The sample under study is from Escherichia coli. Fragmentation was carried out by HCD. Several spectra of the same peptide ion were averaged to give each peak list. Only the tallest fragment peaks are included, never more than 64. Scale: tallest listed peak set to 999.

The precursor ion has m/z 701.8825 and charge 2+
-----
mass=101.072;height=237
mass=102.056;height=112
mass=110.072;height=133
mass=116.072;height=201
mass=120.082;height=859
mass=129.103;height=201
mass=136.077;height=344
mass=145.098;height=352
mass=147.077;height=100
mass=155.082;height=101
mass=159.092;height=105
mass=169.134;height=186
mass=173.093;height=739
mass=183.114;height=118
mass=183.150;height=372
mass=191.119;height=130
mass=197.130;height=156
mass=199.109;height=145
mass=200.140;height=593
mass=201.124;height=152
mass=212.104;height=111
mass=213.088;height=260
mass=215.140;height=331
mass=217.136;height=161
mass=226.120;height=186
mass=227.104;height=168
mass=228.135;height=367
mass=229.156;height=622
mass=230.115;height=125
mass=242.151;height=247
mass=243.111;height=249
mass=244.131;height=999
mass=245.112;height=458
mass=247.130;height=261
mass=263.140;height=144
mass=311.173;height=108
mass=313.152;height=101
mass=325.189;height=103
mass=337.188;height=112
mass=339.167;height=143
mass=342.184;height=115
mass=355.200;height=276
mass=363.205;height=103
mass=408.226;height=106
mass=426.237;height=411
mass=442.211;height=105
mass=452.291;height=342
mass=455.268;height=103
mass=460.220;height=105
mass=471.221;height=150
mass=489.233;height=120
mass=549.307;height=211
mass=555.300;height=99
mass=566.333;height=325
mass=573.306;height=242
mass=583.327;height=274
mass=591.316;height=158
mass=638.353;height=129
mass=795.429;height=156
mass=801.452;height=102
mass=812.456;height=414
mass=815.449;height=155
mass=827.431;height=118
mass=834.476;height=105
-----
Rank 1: TAAFSLPLLQNLD, probability 99%
Modified residues: none | Calculated monoisotopic mass: 1401.7504 Da | Share of listed intensity explained: 39% | Source protein: ATP-dependent RNA helicase DeaD (deaD, P0A9P6) | Taxon: Escherichia coli
Fragment ions: 247.13 [y2], 489.23 [y4], 812.46 [y7], 173.09 [b2], 244.13 [b3], 591.32 [b6], 801.45 [b8], 471.22 [y4-H2O], 795.43 [y7-NH3], 155.08 [b2-H2O], 226.12 [b3-H2O], 460.22 [b5-H2O], 573.31 [b6-H2O], 145.10 [a2], 452.29 [int PLLQ], 566.33 [int PLLQN], 101.07 [immonium Q], 120.08 [immonium F]